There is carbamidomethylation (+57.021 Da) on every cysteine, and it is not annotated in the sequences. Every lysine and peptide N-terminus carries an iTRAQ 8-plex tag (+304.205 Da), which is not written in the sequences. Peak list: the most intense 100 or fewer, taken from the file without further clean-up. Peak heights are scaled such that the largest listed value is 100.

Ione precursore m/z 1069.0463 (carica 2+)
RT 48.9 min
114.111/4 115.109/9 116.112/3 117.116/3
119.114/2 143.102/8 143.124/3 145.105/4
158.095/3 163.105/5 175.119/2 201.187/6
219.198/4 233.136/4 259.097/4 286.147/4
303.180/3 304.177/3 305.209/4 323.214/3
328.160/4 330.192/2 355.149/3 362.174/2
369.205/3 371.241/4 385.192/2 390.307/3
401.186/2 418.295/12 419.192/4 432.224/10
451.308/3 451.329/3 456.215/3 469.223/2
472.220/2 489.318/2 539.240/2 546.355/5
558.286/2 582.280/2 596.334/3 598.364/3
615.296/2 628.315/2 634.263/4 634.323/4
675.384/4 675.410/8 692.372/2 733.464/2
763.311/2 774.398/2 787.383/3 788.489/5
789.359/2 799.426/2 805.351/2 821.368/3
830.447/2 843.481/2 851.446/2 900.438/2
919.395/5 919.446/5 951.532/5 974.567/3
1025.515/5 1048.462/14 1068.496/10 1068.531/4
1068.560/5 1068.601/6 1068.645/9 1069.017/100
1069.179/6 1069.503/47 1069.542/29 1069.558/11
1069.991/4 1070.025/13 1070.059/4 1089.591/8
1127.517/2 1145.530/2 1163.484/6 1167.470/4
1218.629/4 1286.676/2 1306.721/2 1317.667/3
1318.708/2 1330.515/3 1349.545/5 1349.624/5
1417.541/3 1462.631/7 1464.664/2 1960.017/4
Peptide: LQEIWDEVGESDEQR (confidence 99%)
Modifications: only the fixed ones; Elemental formula: C84[13C]7H141N24[15N]O34; Monoisotopic mass: 2136.0278 Da; Backbone bonds with an ion: 11 of 14; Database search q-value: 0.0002; Taxon: Arachis hypogaea; Observed mass: 2136.078 Da; Order taken from the database: V8-G9, E10-D12
Explained peaks: tag reporter at 114.111, tag reporter at 115.109, tag reporter at 116.112, tag reporter at 117.116, tag reporter at 119.114, y1-NH3 at 158.095, y1 at 175.119, y2-NH3 at 286.147, y2 at 303.180, a1 at 390.307, b1 at 418.295, y3 at 432.224, b2 at 546.355, b3 at 675.410, y6 at 763.311, b4 at 788.489, y8 at 919.395, b5 at 974.567, y9 at 1048.462, precursor²⁺ at 1069.017, b6 at 1089.591, y10 at 1163.484, b7 at 1218.629, y11 at 1349.545, y12 at 1462.631

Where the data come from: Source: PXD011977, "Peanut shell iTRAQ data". The analysed material came from Arachis hypogaea. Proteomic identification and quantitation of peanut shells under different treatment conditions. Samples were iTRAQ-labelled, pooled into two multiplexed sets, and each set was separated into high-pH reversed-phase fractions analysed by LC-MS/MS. Sample details: run type: fraction series; material: shell; extract: high-pH reversed-phase peptide fraction; itraq channels: mixed treatment conditions. Cleavage enzyme: trypsin. Spectra were acquired on TripleTOF 5600.